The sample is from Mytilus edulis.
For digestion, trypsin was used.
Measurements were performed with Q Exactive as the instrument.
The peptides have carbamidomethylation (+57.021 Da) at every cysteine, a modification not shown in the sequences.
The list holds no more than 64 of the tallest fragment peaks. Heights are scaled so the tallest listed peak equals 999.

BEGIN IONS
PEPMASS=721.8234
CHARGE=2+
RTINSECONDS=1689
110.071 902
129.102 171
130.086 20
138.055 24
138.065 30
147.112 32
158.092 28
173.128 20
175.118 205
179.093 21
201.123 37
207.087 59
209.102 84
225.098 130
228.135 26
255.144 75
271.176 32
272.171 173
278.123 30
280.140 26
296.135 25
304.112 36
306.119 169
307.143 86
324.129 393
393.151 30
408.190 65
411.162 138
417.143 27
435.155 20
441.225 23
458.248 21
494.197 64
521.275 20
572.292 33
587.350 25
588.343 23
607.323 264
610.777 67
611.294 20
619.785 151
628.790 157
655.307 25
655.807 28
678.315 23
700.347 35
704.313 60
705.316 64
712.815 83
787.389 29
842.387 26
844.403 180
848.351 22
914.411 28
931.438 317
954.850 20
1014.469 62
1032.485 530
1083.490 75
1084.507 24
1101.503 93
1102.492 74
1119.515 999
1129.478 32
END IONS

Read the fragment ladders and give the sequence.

The precursor at m/z 721.8234 with charge 2+ has a neutral mass of 1441.632 Da.

The y ions, taken from the C-terminus, build up from water plus a proton (19.018):
y1 175.118: +156.100 = R
y2 272.171: +97.053 = P
y3 458.248: +186.077 = W
y4 572.292: +114.044 = N
y5 700.347: +128.055 = Q
y6 787.389: +87.042 = S
y7 844.403: +57.014 = G
y8 931.438: +87.035 = S
y9 1032.485: +101.047 = T
y10 1119.515: +87.030 = S
MH+ exceeds the last y ion by 323.12, corresponding to a gap that could be H + W

b ladder, read from the N-terminal end, beginning with a proton (1.007):
b? 324.129: +323.122 = a gap that could be H + W
b? 411.162: +87.033 = S

Together the steps give (323.122 Da)STSGSQNWPR, with each open stretch written as its mass.

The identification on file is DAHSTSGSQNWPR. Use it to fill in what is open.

Gap 323.122 -> DAH (323.123)
Peptide mass: 1441.633 Da (calculated).

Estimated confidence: 0.99
Identified fragments: 175.118: y1, 272.171: y2, 458.248: y3, 572.292: y4, 700.347: y5, 787.389: y6, 844.403: y7, 931.438: y8, 1032.485: y9, 1119.515: y10, 628.790: y11++, 324.129: b3, 411.162: b4, 158.092: y1-NH3, 255.144: y2-NH3, 441.225: y3-NH3, 914.411: y8-NH3, 1014.469: y9-H2O, 1101.503: y10-H2O, 1102.492: y10-NH3, 619.785: y11-H2O++, 655.307: y12-H2O++, 306.119: b3-H2O, 393.151: b4-H2O, 494.197: b5-H2O, 296.135: a3, 712.815: parent-H2O++, 207.087: HS-H2O internal, 209.102: AH internal, 225.098: HS internal, 110.071: imm H, 655.807: y12-H2O++ iso1